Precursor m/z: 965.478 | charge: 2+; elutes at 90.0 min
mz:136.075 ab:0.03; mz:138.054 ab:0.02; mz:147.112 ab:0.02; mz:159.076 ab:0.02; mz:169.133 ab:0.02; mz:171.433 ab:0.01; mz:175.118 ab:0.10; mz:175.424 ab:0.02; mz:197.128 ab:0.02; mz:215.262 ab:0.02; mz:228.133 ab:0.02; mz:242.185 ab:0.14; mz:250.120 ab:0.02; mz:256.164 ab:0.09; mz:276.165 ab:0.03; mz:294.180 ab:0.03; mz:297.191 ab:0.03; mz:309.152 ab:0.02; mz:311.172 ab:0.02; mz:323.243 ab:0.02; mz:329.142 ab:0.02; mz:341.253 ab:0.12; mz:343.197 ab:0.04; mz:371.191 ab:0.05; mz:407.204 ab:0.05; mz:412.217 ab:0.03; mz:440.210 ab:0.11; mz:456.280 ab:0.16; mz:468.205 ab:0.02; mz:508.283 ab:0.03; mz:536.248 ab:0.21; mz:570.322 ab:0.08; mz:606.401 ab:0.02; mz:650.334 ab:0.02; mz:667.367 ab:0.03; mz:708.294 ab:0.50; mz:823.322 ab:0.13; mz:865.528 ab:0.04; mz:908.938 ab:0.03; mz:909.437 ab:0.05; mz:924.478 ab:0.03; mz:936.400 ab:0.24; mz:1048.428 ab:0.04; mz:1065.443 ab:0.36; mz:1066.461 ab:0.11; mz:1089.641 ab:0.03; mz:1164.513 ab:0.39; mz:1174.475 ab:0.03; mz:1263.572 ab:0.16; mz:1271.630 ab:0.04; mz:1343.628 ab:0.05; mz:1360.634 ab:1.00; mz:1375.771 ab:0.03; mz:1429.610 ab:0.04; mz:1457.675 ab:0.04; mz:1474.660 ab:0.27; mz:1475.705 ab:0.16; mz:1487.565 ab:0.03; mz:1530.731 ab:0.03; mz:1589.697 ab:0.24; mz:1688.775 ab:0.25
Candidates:
* IKVDNPVVELDGDEMTR (very high, 99%)
Bond coverage: 15 of 16
Source protein: Isocitrate dehydrogenase [NADP] (MEDL_67662, A0A8S3VHW6)
Observed mass: 1928.941 Da
Annotated peaks: 169.133 = internal PV-CO | 175.118 = y1 | 197.128 = internal PV | 242.185 = b2 | 276.165 = y2 | 311.172 = internal NPV | 323.243 = b3-H2O | 329.142 = internal VDN | 341.253 = b3 | 343.197 = internal KVD | 407.204 = y3 | 456.280 = b4 | 536.248 = y4 | 570.322 = b5 | 667.367 = b6 | 708.294 = y6 | 823.322 = y7 | 908.938 = y16^2 | 909.437 = y16^2 M+1 | 936.400 = y8 | 1048.428 = y9-NH3 | 1065.443 = y9 | 1164.513 = y10 | 1263.572 = y11 | 1360.634 = y12 | 1474.660 = y13 | 1589.697 = y14 | 1688.775 = y15

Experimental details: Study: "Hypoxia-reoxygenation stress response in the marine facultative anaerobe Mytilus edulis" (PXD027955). The sample derives from Mytilus edulis. The sample: material: digestive gland mitochondria; extract: phosphoprotein enrichment; treatment: hypoxia-reoxygenation (10 min anoxia, 15 min reoxygenation). The protein sample was treated with trypsin for digestion. Note that the instrument was Q Exactive.